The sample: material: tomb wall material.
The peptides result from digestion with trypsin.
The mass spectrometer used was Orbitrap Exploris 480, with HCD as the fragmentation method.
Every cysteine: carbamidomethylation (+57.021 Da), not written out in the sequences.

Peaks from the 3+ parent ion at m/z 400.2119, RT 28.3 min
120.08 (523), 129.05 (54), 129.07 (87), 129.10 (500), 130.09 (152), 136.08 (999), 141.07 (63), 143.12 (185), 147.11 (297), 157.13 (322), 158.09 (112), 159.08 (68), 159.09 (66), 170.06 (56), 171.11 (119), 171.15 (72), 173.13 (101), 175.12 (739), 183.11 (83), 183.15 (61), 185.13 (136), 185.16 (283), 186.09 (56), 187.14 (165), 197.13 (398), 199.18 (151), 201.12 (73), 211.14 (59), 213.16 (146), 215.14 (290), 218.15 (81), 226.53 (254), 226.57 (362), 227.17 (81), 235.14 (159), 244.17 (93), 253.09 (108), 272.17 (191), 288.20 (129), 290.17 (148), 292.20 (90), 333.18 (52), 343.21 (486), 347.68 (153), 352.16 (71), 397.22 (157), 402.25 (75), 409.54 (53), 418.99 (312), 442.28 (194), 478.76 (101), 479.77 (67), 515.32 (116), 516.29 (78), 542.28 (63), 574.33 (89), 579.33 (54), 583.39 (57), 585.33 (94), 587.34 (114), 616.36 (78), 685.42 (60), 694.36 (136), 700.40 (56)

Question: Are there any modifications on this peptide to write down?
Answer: None to report.

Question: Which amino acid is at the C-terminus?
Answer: Residue: arginine (R).

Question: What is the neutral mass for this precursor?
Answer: Evaluating 3 × (m/z − 1.00728) gives 1197.614 Da.

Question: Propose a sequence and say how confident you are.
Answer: ELYVDHVPAR
Confidence: 0.99

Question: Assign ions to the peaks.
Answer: imm Y at 136.08, y1 at 175.12, y3 at 343.21, a2 at 215.14, y4 at 442.28, y7(2+) at 397.22, y6(2+) at 347.68, y5(2+) at 290.17, y6 at 694.36, y1-17 at 158.09, int(VDH) at 352.16, y5 at 579.33

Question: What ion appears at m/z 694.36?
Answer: You are looking at y6 at m/z 694.36, which corresponds to the last 6 residues (DHVPAR), charge 1+.

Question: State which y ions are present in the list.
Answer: y1, y3, y4, y5, y6 and y7.

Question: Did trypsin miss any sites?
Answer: None were missed.